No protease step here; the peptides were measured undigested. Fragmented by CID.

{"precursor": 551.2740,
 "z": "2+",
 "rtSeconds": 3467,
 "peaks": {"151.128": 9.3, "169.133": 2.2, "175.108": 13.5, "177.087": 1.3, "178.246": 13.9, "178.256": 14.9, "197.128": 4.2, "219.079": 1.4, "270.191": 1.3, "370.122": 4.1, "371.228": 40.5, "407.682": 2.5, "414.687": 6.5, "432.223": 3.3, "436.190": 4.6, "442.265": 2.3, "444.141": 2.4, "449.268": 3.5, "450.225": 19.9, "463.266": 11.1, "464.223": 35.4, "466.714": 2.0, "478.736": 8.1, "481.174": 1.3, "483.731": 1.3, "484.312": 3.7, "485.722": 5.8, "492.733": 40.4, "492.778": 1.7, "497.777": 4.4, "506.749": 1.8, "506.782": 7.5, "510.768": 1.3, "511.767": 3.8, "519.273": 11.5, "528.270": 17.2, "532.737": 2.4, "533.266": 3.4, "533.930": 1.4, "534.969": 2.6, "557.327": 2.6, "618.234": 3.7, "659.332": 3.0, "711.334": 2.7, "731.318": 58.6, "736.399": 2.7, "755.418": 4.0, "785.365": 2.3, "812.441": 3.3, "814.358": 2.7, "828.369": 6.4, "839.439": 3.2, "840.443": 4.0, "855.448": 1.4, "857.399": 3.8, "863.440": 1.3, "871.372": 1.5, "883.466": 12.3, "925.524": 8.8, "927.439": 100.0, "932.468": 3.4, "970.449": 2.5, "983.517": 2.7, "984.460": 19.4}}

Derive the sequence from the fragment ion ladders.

The precursor at m/z 551.2740 with charge 2+ has a neutral mass of 1100.533 Da.

Stepping through the y ions from the C-terminus, beginning from water plus a proton (19.018):
y? 175.108: +156.090 = possibly R, or G + V
y? 371.228: +196.120 = possibly P + V
y? 484.312: +113.084 = L/I
y? 736.399: +252.087 = possibly D + H
y? 883.466: +147.067 = F
Spacing between the final y ion and MH+: 218.07 = possibly A + M(+15.99), or M + S

Stepping through the b ions from the N-terminus, beginning from a proton (1.007):
b2 219.079: +218.072 = possibly A + M(+15.99), or M + S
b4 481.174: +262.095 = possibly D + F, or M + M
b5 618.234: +137.060 = H
b6 731.318: +113.084 = L/I
b7 828.369: +97.051 = P
b8 927.439: +99.070 = V
b9 984.460: +57.021 = G
MH+ less water exceeds the last b ion by 99.07, corresponding to V

The complement of y 736.399 lies 115.02 from b 481.174: D

Sequence with mass gaps: <gap 218.072>FDHLPVGV. Each L may be isoleucine.

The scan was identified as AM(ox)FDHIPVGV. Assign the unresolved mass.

- AM(ox): calculated 218.073, observed 218.072
The peptide's calculated mass is 1100.532 Da.

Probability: 99%
Marked peaks: PV-CO internal (169.133) | y2 (175.108) | PV internal (197.128) | b2 (219.079) | y4 (371.228) | b7++ (414.687) | b8++ (464.223) | b4 (481.174) | b9-H2O++ (483.731) | y5 (484.312) | b9++ (492.733) | y9-H2O++ (506.749) | prec-CH4SO++ (519.273) | b5 (618.234) | b6 (731.318) | y7 (736.399) | b7 (828.369) | b8-CH4SO (863.440) | y8 (883.466) | b8 (927.439) | b9 (984.460)